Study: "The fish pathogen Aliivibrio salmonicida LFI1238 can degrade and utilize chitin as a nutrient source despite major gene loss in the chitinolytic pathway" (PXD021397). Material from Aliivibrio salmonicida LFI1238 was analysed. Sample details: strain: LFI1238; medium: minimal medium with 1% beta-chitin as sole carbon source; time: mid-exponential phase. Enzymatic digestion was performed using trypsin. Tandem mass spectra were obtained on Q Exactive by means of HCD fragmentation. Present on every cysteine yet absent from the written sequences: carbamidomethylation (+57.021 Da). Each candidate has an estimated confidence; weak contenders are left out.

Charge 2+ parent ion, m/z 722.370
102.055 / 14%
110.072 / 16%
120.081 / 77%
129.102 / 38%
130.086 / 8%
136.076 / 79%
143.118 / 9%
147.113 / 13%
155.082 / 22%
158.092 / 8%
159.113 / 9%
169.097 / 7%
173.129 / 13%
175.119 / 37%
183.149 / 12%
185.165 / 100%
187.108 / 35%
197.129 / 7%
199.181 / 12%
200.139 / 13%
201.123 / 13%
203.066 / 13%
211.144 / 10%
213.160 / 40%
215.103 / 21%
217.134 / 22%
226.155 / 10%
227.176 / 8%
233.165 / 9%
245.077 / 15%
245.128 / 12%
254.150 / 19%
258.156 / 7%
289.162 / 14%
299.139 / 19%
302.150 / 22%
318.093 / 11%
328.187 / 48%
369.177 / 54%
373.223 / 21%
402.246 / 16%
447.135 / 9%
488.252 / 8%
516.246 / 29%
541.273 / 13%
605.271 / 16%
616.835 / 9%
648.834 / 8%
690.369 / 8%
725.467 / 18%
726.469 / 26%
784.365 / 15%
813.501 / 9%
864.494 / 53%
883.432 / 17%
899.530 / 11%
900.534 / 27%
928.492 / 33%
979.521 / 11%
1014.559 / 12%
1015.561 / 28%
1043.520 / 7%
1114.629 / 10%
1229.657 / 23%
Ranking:
#1 FPGVDPLLGPEM(ox)R | 0.99
PTMs: oxidation on M12 | Share of listed intensity explained: 35% | Cleavages seen: 7 of 12 | Source protein: Carbamoyl phosphate synthase large chain (carB, B6END0) | Organism: Aliivibrio salmonicida | Neutral mass: 1442.725 Da
Ion assignments: 175.119 [y1]; 605.271 [y5]; 928.492 [y8]; 1043.520 [y9]; 648.834 [y12^2]; 245.128 [b2]; 302.150 [b3]; 516.246 [b5]; 158.092 [y1-17]; 258.156 [y2-64]; 541.273 [y5-64]; 864.494 [y8-64]; 979.521 [y9-64]; 616.835 [y12-64^2]; 217.134 [a2]; 488.252 [a5]; 690.369 [parent-64^2]; 254.150 [int. PGV]; 369.177 [int. PGVD]; 102.055 [immonium E]; 120.081 [immonium F]